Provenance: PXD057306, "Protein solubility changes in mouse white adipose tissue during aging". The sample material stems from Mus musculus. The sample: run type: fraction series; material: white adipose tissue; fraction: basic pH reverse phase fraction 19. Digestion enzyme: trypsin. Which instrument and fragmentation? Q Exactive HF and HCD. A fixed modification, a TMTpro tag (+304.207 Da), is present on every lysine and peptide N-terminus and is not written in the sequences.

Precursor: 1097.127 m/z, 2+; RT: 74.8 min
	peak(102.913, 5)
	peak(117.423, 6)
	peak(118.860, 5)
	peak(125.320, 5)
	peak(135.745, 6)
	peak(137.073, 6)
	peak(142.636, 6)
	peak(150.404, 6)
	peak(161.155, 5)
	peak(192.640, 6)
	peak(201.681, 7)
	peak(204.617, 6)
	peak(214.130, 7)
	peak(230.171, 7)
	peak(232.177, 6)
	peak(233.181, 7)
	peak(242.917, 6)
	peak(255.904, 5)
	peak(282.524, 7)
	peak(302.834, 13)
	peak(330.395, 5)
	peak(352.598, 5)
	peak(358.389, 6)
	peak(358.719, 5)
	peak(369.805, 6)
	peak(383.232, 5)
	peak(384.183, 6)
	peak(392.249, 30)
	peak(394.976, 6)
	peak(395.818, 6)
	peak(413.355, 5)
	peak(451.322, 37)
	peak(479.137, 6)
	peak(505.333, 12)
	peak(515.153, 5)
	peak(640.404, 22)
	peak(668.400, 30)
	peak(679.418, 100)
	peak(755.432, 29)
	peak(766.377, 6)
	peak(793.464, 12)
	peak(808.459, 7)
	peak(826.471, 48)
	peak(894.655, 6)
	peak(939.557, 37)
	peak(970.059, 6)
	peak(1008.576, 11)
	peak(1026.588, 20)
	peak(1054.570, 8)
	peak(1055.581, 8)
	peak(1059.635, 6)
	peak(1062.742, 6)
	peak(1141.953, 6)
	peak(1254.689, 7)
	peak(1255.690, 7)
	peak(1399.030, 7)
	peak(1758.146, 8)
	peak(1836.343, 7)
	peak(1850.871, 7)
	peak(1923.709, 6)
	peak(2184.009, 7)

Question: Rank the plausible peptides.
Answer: SLYSAISLFNNPMK
Chance of being right: 99%
Next best: none in contention

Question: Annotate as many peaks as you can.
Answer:
b1: 392.249
y1: 451.322
b2: 505.333
a3: 640.404
b3: 668.400
y3: 679.418
b4: 755.432
y4: 793.464
b5-H2O: 808.459
b5: 826.471
b6: 939.557
b7-H2O: 1008.576
b7: 1026.588
y6: 1054.570
y6 M+1: 1055.581
y8: 1254.689
y8 M+1: 1255.690

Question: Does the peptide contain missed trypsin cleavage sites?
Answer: No, none.

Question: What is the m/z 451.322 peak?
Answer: The peak at m/z 451.322 comes from y1, that is, the last residue (K), charge 1+.

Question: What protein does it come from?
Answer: Asporin (Aspn, Q99MQ4), residues 335 to 348.

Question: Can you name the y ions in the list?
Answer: y1, y3, y4, y6 and y8.